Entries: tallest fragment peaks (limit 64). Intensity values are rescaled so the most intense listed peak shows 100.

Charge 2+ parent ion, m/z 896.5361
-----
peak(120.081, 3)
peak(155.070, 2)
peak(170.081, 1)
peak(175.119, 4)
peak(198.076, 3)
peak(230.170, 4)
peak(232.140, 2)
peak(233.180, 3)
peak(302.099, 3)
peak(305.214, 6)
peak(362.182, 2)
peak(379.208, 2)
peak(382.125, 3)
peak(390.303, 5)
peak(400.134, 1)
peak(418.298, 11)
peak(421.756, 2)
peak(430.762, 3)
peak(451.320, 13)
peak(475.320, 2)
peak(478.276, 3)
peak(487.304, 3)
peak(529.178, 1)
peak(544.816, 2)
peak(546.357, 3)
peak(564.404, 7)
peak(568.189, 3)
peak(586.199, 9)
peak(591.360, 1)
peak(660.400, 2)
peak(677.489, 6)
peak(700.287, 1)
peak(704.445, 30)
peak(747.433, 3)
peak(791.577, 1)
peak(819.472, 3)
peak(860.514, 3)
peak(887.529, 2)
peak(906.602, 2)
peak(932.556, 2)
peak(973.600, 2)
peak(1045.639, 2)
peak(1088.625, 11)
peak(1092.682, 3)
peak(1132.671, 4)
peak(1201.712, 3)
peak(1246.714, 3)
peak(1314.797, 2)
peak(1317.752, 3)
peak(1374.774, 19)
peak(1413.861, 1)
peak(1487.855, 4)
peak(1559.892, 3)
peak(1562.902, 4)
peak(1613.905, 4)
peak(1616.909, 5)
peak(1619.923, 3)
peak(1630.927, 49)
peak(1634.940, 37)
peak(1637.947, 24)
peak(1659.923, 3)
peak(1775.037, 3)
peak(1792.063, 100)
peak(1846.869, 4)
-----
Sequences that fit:
  (tmtpro)-LGANSLLDLIVFGR (0.99)
Molecular formula: C76[13C]7H139N19[15N]2O22; Precursor mass error: -0.1 ppm; Explained intensity: 52%; Protein's organism: Python bivittatus
Marked peaks: 120.081 F immonium; 175.119 y1; 232.140 y2; 305.214 intact tag; 362.182 y3-17; 379.208 y3; 390.303 a1; 418.298 b1; 475.320 b2; 478.276 y4; 546.357 b3; 591.360 y5; 660.400 b4; 704.445 y6; 747.433 b5; 819.472 y7; 860.514 b6; 887.529 prec-18^2; 932.556 y8; 973.600 b7; 1045.639 y9; 1088.625 b8; 1132.671 y10; 1201.712 b9; 1246.714 y11; 1314.797 b10; 1317.752 y12; 1374.774 y13; 1413.861 b11; 1792.063 prec

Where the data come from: The sample comes from Python bivittatus. The study asks how post-prandial cardiac hypertrophy in Burmese pythons regresses during fasting after a meal. Python ventricular tissue from several feeding timepoints (2 pythons per timepoint, 2 preparations per ventricle) was profiled by TMT-based proteomics alongside transcriptomics, and FoxO1 function was tested in cultured cardiomyocytes treated with post-fed python plasma. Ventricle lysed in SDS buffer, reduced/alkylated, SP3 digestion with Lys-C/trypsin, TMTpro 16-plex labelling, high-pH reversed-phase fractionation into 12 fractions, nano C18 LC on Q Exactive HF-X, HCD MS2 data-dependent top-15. Recorded for this sample: material: heart ventricle tissue; mixed: pooled feeding timepoints (TMT multiplex). The proteins had been digested by trypsin. Instrument | Q Exactive HF-X. Multiply charged fragments may be listed at their singly charged m/z, since the data were charge-deconvoluted.